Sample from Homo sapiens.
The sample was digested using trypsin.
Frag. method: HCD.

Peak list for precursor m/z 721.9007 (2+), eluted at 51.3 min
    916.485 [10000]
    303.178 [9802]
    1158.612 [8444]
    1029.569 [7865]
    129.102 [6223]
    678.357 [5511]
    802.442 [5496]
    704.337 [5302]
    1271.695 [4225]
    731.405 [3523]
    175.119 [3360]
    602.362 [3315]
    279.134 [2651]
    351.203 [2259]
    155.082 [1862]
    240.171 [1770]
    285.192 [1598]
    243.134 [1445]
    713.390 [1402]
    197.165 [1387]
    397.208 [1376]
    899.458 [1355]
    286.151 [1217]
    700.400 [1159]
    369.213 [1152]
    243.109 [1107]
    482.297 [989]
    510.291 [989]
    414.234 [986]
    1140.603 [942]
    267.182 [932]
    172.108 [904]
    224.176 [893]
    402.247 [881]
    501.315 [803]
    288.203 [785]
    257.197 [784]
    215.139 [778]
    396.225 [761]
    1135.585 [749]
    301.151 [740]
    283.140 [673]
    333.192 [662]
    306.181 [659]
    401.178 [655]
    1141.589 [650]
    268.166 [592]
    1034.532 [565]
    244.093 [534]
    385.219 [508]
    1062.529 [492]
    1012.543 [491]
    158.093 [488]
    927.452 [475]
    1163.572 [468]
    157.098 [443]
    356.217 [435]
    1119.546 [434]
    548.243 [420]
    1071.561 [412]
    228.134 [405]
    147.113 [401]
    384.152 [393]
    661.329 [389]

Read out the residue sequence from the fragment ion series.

Converting the precursor at m/z 721.9007 (2+) to neutral mass gives 1441.787 Da.

Series: y; read from: C-terminus; start: water plus a proton (19.018):
y1 175.119: +156.101 = R
y2 288.203: +113.084 = L/I
y3 402.247: +114.044 = N
y4 501.315: +99.068 = V
y5 602.362: +101.047 = T
y6 731.405: +129.043 = E
y7 802.442: +71.037 = A
y8 916.485: +114.043 = N
y9 1029.569: +113.084 = L/I
y10 1158.612: +129.043 = E
y11 1271.695: +113.083 = L/I
From the last y ion to the whole peptide (MH+): 171.10 = K with the terminal +43.01

b series, N-terminal residue first, counted from a proton (1.007):
b1 172.108: +171.101 = K with the terminal +43.01
b2 285.192: +113.084 = L/I
b3 414.234: +129.042 = E

The peptide matched here is [Carbamyl]-KIELNAETVNLR; its mass is calculated as 1441.789 Da. Caveat: nothing in these steps tells L from I.

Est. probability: 0.99
Marked peaks: {"175.119": "y1", "288.203": "y2", "402.247": "y3", "501.315": "y4", "602.362": "y5", "731.405": "y6", "802.442": "y7", "916.485": "y8", "1029.569": "y9", "1158.612": "y10", "1271.695": "y11", "172.108": "b1", "285.192": "b2", "414.234": "b3", "158.093": "y1-NH3", "385.219": "y3-NH3", "899.458": "y8-NH3", "1012.543": "y9-NH3", "1140.603": "y10-H2O", "1141.589": "y10-NH3", "267.182": "b2-H2O", "268.166": "b2-NH3", "396.225": "b3-H2O", "397.208": "b3-NH3", "510.291": "b4-NH3", "257.197": "a2", "713.390": "precursor-NH3++", "215.139": "int IE-CO", "228.134": "int LN", "243.134": "int IE", "356.217": "int IEL"}